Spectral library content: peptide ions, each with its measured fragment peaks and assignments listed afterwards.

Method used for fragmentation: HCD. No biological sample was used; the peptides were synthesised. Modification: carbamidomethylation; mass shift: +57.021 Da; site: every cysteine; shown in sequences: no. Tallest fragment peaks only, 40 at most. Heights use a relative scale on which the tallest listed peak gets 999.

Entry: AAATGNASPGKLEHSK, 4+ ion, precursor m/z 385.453
115.087 159 a2
129.102 22 y1-H2O
143.082 170 b2
145.097 57 int. AT-CO
173.092 64 int. AT
214.119 24 b3
234.145 28 y2
279.138 25
299.171 92 y8+++
325.926 34
328.181 26 y9+++
371.209 26
399.726 35 y7++
436.561 34
436.892 50
439.250 75 y8-H2O++
442.565 93 y13+++
448.253 999 y8++
454.566 26
460.238 75
466.245 30 y14+++
468.220 28 b6-H2O
469.203 35 b6-NH3
483.920 47
486.231 76 b6
491.769 168 y9++
527.288 82 y10++
539.257 41 b7-H2O
540.243 51 b7-NH3
557.267 79 b7
584.309 59 y11++
595.306 22
603.814 61 y12-H2O++
604.310 94 y12-NH3++
612.820 301 y12++
654.342 25 y13-H2O++
654.834 49 y13-NH3++
663.344 120 y13++
798.445 34 y7
895.500 32 y8
Posterior probability: 0.99

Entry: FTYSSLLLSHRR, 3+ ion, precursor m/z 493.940
112.087 34 R-NH3 immonium
120.081 999 F immonium
129.102 65
136.076 305 Y immonium
175.119 239 y1
176.107 529
186.091 60
201.123 32 int. SL
221.128 352 a2
223.108 53 int. YS-CO
231.112 53 b2-H2O
237.123 157 int. TY-CO
249.123 92 b2
251.102 36 int. YS
265.118 41 int. TY
270.145 57 int. SSL-H2O
288.155 48 int. SSL
320.124 95
391.244 40 y6++
433.207 32
447.784 40 y7++
482.790 32 y8-NH3++
491.301 127 y8++
525.811 36 y9-H2O++
526.306 64 y9-NH3++
534.817 392 y9++
538.285 137 y4-NH3
555.311 47 y4
607.346 94 y10-H2O++
607.841 96 y10-NH3++
616.349 731 y10++
644.860 36
651.368 142 y5-NH3
657.867 56 y11-H2O++
658.366 60 y11-NH3++
666.872 312 y11++
668.396 41 y5
671.864 42
764.453 89 y6-NH3
1051.599 39 y9-NH3
Posterior probability: 0.99

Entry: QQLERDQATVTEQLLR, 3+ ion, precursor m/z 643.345
175.119 16 y1
240.097 12 b2-NH3
257.125 17 b2
288.203 17 y2
360.199 13
380.221 30 y6++
401.287 12 y3
429.758 20 y7++
441.210 18 b7-NH3++
473.283 16
476.729 30 b8-NH3++
480.281 12 y8++
485.241 14 b8++
518.247 43
526.760 26 b9-H2O++
527.254 53 b9-NH3++
529.345 34 y4
535.766 24 b9++
567.781 63
576.295 23 b10-H2O++
625.995 14
627.311 27 b11-NH3++
631.344 21
631.668 156
634.329 15
637.342 999 y11++
638.331 26 b5-NH3
658.388 49 y5
715.392 14 y12++
759.436 163 y6
779.910 24 y13++
833.430 13
836.456 69 y14++
858.506 52 y7
881.416 17 b7-NH3
952.448 26 b8-NH3
959.554 33 y8
1035.483 14
1053.498 22 b9-NH3
1152.569 14 b10-NH3
Posterior probability: 0.99